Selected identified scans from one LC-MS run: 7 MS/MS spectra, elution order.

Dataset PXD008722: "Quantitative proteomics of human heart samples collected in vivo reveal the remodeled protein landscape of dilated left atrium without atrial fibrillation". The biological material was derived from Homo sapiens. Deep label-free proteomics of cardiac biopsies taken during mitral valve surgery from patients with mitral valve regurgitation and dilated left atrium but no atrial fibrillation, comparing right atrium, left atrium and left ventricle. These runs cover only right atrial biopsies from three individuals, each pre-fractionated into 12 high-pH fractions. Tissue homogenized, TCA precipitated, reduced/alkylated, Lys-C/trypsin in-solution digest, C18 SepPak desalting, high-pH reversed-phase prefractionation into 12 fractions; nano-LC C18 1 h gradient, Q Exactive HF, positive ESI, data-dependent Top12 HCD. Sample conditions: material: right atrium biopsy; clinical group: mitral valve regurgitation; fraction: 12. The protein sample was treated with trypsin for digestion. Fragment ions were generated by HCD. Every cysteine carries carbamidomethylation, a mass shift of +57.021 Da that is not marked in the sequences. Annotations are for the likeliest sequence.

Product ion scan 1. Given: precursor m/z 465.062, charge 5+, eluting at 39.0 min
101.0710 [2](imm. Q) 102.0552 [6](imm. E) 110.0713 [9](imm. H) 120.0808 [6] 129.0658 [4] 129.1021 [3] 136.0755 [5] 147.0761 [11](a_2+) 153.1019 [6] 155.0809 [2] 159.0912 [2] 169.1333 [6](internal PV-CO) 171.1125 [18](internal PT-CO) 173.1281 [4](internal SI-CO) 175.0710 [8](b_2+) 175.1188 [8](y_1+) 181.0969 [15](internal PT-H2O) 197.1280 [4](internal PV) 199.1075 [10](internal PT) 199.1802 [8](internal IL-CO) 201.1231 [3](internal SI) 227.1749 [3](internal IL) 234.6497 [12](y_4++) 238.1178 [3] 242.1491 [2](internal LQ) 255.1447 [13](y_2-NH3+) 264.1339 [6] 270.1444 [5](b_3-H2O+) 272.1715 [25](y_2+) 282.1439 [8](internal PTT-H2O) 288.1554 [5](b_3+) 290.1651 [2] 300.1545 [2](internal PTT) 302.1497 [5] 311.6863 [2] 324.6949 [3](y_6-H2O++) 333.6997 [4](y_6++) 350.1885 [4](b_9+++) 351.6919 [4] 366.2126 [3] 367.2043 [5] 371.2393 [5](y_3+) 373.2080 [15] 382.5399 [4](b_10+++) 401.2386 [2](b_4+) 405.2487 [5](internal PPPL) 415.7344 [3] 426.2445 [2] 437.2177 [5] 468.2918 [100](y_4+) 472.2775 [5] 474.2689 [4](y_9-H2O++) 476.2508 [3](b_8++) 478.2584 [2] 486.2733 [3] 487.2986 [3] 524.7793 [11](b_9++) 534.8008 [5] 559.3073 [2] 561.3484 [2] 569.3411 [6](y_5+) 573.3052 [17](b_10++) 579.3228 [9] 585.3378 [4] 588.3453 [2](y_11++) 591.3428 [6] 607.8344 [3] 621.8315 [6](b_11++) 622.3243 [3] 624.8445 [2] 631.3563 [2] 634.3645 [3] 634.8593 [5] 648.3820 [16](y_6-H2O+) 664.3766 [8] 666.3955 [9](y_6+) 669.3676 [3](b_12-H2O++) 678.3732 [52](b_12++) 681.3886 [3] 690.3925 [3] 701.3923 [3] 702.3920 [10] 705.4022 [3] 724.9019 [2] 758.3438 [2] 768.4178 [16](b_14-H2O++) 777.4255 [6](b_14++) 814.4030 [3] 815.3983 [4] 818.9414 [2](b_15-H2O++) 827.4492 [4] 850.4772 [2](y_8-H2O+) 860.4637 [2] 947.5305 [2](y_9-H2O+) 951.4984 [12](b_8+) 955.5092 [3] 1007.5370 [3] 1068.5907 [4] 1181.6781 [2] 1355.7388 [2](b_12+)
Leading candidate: SSILQHERPPPLPTTPTPVPR as its M+1 isotope [firm]
Intensity explained: 71%; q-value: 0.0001

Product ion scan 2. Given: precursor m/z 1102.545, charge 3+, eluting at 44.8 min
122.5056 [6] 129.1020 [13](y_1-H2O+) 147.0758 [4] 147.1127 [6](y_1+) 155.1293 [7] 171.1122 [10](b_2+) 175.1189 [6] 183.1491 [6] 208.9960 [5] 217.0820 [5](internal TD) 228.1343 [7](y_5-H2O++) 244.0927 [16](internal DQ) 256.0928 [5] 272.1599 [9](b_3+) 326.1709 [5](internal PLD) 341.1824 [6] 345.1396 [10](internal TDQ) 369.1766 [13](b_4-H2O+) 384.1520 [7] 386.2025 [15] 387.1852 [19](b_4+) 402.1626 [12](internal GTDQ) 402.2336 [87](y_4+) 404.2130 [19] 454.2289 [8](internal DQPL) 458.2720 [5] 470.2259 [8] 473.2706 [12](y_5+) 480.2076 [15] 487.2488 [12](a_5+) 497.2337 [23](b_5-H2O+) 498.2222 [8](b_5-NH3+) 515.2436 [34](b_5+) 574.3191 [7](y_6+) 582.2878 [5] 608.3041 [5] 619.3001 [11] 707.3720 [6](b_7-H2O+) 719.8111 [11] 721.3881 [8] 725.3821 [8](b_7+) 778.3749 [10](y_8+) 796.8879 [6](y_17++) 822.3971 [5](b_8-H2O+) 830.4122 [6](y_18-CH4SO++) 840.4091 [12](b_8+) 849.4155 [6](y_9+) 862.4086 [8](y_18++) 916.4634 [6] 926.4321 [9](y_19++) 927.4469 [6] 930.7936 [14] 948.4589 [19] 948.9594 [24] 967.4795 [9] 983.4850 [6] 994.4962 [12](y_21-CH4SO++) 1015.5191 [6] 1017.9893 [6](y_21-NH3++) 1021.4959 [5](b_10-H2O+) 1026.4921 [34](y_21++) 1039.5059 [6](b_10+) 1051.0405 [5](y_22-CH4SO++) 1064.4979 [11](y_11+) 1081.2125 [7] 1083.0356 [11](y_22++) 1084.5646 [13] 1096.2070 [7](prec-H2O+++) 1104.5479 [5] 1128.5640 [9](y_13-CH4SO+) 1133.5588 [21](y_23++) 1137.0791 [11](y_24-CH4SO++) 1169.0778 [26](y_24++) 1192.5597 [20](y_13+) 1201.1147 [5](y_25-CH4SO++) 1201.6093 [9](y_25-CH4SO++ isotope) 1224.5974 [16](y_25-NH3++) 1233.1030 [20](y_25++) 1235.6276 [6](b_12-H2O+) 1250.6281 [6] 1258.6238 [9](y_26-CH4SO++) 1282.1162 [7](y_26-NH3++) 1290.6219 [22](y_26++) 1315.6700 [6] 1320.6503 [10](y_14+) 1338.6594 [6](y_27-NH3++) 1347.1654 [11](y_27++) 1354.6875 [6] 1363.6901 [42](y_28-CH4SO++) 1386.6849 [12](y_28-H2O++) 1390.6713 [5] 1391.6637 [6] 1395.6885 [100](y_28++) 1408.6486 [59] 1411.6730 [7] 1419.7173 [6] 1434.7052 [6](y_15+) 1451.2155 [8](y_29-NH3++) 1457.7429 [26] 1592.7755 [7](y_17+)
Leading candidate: LGTDQPLDQATISLQMGTNKGASQAGM[Oxidation]TAPGTK as its M+1 isotope [firm]
Intensity explained: 69%; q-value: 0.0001

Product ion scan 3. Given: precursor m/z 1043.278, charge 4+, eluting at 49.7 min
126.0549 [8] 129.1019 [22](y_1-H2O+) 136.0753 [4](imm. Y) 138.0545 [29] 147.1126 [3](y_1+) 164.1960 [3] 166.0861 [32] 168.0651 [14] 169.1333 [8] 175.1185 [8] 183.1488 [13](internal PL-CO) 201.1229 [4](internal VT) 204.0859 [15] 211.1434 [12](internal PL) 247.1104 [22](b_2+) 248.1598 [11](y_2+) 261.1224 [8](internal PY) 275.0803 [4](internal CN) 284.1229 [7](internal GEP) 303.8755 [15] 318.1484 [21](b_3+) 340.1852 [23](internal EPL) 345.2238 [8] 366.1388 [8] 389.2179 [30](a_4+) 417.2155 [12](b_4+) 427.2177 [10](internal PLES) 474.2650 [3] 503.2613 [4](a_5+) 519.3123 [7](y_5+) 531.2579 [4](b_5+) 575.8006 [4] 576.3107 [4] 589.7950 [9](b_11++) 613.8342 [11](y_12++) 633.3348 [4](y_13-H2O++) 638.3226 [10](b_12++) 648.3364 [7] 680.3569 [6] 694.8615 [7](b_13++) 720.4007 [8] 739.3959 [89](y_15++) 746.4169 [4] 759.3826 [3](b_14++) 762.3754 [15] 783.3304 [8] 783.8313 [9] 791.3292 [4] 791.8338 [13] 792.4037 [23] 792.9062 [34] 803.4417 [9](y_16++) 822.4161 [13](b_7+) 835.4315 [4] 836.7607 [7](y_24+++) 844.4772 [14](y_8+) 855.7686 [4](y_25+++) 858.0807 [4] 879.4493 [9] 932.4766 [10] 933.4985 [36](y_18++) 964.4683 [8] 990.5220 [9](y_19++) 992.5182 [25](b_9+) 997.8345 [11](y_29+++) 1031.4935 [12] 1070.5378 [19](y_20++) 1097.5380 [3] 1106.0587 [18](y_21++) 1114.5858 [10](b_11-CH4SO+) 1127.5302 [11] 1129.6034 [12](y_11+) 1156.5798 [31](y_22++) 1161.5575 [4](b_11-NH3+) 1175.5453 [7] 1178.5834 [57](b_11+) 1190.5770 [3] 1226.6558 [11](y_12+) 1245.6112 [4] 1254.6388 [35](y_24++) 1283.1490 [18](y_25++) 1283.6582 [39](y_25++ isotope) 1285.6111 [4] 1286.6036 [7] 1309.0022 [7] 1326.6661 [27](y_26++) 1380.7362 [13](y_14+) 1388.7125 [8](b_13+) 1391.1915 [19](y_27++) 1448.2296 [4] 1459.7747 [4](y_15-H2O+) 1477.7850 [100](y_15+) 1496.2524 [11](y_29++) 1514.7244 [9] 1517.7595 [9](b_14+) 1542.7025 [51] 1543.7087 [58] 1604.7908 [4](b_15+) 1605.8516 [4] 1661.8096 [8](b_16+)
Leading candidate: VM[Oxidation]AVNKYGIGEPLESGPVTACNPYKPPGPPSTPEVSAITK as its M+1 isotope [firm]
Intensity explained: 65%; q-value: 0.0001

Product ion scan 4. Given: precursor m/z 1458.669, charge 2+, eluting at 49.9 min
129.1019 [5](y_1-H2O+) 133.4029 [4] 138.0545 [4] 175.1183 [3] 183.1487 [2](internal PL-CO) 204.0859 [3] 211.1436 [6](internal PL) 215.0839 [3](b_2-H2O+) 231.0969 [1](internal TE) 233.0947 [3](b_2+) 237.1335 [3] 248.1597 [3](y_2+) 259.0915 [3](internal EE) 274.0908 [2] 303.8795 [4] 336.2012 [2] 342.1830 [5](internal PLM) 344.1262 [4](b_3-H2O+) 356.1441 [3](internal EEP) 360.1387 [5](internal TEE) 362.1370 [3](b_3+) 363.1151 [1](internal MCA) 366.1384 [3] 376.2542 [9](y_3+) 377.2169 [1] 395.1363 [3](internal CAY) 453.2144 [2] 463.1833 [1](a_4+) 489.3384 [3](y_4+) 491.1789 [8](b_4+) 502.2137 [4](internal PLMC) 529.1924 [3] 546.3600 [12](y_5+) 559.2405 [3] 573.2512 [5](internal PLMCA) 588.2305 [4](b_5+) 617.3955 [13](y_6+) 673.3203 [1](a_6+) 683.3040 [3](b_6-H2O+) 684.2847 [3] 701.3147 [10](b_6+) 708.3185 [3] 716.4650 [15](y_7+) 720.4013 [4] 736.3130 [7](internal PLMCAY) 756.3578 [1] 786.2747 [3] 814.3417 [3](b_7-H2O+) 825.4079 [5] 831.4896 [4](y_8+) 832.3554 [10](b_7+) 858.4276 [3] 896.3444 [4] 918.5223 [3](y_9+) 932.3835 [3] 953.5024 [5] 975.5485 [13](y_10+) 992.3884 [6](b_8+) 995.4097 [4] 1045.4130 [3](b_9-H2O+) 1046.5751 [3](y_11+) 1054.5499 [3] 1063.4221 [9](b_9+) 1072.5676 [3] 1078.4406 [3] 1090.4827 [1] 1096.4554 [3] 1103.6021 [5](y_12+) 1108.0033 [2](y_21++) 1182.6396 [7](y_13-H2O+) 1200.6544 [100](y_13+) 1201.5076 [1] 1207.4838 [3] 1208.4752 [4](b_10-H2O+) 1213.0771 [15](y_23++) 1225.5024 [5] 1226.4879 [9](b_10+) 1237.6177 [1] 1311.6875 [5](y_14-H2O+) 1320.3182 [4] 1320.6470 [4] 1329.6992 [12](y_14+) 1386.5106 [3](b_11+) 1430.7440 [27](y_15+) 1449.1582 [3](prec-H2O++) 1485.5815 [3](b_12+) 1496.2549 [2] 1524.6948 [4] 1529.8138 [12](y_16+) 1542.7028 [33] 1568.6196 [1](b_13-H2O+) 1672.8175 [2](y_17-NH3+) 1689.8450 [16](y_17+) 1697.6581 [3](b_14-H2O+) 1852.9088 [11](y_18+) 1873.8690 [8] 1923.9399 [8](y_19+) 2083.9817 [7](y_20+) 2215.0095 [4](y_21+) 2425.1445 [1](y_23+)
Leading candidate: MTEEPLMCAYCVTEPGAGSDVAGIKTK as its M+1 isotope [firm]
Intensity explained: 75%; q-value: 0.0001

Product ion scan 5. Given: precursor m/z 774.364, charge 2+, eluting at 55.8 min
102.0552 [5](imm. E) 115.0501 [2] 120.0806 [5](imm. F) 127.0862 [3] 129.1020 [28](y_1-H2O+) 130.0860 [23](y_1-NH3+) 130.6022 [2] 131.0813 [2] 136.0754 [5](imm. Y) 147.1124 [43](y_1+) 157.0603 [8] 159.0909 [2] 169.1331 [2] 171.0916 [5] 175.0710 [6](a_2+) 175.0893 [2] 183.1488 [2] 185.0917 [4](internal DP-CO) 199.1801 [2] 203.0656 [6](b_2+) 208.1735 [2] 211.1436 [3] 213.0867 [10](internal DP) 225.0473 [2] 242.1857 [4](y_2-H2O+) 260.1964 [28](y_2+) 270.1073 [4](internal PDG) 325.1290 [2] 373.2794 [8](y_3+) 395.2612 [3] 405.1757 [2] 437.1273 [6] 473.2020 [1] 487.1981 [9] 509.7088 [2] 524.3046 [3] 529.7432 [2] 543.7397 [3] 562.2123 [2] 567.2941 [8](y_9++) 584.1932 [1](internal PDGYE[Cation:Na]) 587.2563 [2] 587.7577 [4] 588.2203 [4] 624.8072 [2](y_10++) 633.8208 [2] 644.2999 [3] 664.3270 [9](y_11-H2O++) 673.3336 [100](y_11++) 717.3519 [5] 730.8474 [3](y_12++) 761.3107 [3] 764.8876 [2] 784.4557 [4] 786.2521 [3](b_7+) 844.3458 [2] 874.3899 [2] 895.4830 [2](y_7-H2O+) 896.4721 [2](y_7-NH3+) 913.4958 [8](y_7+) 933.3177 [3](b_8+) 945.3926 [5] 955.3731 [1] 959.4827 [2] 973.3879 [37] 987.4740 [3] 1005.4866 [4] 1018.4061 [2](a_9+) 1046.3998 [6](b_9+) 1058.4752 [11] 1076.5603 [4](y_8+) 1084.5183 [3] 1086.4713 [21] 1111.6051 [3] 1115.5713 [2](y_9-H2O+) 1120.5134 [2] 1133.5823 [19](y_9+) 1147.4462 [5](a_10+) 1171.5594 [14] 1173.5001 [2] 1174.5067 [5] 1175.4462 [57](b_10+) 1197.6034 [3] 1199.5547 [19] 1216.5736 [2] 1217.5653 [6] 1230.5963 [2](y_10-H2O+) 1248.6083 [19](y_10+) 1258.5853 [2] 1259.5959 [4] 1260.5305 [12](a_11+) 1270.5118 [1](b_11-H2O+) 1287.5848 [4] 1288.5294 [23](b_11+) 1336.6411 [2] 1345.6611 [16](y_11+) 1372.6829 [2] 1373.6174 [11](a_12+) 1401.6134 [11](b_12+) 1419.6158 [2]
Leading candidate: SDPDGYEFLEILK + a sodium ion in place of a proton (+21.982 Da) (site open) [good]

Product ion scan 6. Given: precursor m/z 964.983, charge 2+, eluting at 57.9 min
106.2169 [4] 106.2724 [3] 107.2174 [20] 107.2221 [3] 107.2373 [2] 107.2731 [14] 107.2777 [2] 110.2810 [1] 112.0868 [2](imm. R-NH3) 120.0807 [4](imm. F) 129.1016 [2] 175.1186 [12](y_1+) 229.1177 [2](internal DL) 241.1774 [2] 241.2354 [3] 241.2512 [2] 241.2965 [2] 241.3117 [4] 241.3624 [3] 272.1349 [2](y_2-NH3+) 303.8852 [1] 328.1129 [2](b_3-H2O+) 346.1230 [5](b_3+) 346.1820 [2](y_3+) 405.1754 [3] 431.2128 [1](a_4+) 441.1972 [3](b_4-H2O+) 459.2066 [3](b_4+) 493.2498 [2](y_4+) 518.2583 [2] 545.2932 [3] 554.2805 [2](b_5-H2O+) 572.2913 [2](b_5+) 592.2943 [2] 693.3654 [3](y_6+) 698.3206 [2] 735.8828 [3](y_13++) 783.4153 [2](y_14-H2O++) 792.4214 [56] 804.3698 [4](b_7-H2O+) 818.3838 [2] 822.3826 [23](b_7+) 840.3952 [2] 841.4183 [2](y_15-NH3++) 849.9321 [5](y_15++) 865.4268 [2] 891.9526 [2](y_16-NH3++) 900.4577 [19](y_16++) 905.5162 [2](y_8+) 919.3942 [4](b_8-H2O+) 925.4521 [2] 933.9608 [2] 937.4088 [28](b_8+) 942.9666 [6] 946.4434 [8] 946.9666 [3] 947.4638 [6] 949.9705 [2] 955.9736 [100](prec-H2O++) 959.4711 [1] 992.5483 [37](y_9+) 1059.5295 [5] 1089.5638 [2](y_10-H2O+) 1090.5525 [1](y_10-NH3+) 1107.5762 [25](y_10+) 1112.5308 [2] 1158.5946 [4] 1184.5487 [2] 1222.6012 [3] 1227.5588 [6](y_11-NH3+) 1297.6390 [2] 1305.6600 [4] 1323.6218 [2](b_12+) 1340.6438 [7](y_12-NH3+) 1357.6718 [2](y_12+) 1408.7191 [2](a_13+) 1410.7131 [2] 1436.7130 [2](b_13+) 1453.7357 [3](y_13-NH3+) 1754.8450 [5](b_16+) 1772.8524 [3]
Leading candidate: ETDLLLDDSLVSIFGNR plus a sodium ion in place of a proton (+21.982 Da), site not determined [good]

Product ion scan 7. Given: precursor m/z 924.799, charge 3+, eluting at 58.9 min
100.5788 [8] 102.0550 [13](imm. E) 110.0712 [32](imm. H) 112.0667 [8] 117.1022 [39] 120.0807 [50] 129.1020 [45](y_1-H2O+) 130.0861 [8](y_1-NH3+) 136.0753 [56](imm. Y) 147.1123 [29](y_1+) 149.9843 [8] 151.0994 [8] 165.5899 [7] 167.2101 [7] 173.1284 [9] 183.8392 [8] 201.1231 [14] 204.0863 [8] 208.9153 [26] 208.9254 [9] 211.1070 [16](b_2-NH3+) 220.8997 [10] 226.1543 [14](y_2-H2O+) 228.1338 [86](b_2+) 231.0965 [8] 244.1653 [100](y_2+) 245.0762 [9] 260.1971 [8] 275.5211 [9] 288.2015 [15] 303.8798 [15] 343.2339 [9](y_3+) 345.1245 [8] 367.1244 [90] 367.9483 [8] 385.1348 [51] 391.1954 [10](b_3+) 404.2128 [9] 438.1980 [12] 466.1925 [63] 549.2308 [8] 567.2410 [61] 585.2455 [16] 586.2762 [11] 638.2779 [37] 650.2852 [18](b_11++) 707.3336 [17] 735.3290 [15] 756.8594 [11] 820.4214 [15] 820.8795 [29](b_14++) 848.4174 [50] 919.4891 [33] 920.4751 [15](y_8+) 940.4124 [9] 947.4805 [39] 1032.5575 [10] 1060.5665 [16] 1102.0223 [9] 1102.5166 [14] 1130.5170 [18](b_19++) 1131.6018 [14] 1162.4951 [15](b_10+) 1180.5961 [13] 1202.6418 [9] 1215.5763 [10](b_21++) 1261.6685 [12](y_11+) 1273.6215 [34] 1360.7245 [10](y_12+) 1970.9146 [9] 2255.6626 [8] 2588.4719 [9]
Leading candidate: VQYTAYEEGVHLVEVLYDEVAVPK + a sodium ion in place of a proton (+21.982 Da) (site open) [good]